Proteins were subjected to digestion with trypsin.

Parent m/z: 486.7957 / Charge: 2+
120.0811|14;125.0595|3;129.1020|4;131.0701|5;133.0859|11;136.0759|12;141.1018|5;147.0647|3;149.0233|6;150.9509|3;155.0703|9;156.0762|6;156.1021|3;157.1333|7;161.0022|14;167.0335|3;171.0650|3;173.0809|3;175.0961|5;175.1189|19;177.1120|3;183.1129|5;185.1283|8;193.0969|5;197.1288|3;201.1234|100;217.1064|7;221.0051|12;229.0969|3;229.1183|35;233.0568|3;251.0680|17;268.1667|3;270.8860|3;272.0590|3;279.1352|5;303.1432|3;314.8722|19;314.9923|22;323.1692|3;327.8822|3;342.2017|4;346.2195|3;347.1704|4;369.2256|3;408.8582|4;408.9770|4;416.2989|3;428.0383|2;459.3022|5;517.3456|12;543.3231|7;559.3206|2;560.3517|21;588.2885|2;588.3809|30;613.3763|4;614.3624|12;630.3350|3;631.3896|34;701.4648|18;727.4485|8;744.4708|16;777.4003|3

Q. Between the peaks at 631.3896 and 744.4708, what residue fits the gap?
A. Observed 113.0812, residue mass 113.0841, matched to leucine or isoleucine (L/I).

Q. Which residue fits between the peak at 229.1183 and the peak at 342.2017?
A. The gap amounts to 113.0834; the matching residue is leucine or isoleucine (L/I) at residue mass 113.0841.

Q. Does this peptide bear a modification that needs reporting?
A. Yes, the peptide carries carbamylation on K7.

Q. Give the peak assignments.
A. {"175.1189": "y1 +R", "346.2195": "y2 +K(carb)", "459.3022": "y3 +L", "560.3517": "y4 +T", "631.3896": "y5 +A", "744.4708": "y6 +I", "229.1183": "b2 +DI", "342.2017": "b3 +I", "543.3231": "y4-NH3", "613.3763": "y5-H2O", "614.3624": "y5-NH3", "727.4485": "y6-NH3", "201.1234": "a2", "157.1333": "int. IA-CO", "185.1283": "int. IA"}

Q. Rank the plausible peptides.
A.
1) DIIATLK(carb)R (90%)

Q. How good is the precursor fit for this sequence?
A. The expected m/z is 486.7955, making the error +0.5 ppm.

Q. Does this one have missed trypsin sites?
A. It has none.

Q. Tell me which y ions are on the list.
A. y1, y2, y3, y4, y5 and y6.

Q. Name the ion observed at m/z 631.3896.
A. The peak at m/z 631.3896 comes from y5, that is, the last 5 residues (ATLKR), charge 1+.